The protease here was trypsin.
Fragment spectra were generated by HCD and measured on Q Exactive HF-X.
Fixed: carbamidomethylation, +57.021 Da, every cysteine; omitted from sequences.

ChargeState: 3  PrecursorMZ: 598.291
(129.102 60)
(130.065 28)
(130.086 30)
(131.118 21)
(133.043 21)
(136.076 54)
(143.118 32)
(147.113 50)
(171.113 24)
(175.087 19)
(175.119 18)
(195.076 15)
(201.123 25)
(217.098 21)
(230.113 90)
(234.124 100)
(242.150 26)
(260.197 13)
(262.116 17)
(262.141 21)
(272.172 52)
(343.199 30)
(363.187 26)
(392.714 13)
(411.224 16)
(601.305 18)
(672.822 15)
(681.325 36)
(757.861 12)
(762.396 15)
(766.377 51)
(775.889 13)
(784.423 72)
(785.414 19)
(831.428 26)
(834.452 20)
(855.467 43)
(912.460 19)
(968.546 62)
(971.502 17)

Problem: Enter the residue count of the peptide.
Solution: Residue count: 16.

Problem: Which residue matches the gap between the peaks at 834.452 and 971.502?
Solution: The spacing of 137.050 matches histidine (H), whose residue mass is 137.059.

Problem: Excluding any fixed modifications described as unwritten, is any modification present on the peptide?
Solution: No modifications to list.

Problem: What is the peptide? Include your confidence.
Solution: NFGLCTEHTGSLLTDK (0.99)

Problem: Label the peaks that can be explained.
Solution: a2 (234.124); y1-H2O (129.102); b14(2+) (766.377); y1 (147.113); y12(2+) (681.325); y1-NH3 (130.086); y3 (363.187); C(cam) immonium (133.043); y2 (262.141); y8 (834.452); y11(2+) (601.305); b2 (262.116); y9 (971.502); b14-NH3(2+) (757.861)

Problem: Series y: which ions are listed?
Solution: y1, y2, y3, y8, y9, y11 and y12.

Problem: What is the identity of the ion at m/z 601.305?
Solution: The peak at m/z 601.305 is y11(2+): the last 11 residues (TEHTGSLLTDK), charge 2+.

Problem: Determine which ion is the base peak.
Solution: m/z 234.124: a2, the first 2 residues (NF), charge 1+, minus CO.